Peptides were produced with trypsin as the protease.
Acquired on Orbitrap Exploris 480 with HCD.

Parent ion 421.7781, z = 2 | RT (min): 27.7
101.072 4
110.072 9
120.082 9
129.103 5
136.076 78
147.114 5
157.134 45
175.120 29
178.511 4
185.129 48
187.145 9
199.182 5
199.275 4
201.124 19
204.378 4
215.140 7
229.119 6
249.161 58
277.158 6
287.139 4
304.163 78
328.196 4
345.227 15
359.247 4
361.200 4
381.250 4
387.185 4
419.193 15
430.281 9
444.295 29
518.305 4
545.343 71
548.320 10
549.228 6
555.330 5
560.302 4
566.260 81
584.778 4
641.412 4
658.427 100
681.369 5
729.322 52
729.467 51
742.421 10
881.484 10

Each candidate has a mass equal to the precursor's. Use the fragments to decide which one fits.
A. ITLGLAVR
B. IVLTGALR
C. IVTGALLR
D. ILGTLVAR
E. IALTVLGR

E
b and y ions with a match: 4 for A, 3 for B, 2 for C, 3 for D and 7 for E.

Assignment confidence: 99%
Marked peaks: 157.13 a2; 175.12 y1; 185.13 b2; 187.15 internal-LT-CO; 201.12 internal-TV; 215.14 internal-LT; 328.20 y3-NH3; 345.23 y3; 381.25 b4-H2O; 444.30 y4; 545.34 y5; 658.43 y6; 729.47 y7